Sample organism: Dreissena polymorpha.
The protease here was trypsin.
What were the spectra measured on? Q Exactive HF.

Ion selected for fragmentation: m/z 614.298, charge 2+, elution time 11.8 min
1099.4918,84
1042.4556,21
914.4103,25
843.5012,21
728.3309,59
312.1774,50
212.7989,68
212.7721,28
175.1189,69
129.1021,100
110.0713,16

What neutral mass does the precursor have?
1226.581 Da, i.e. (m/z − 1.00728) × 2.

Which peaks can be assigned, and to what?
175.1189 = y1 +R | 312.1774 = y2 +H | 728.3309 = y6 | 914.4103 = y7 +W | 1099.4918 = y10 +GGA | 110.0713 = H immonium

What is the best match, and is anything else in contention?
KGGAWGTEEHR
Certainty: secure

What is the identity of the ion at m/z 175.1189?
At m/z 175.1189: y1, corresponding to the last residue (R), charge 1+.

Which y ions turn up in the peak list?
y1, y2, y6, y7 and y10.

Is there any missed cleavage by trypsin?
1 found, after K1.

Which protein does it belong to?
Galectin (DPMN_087445, A0A9D4KU84), residues 75 to 85.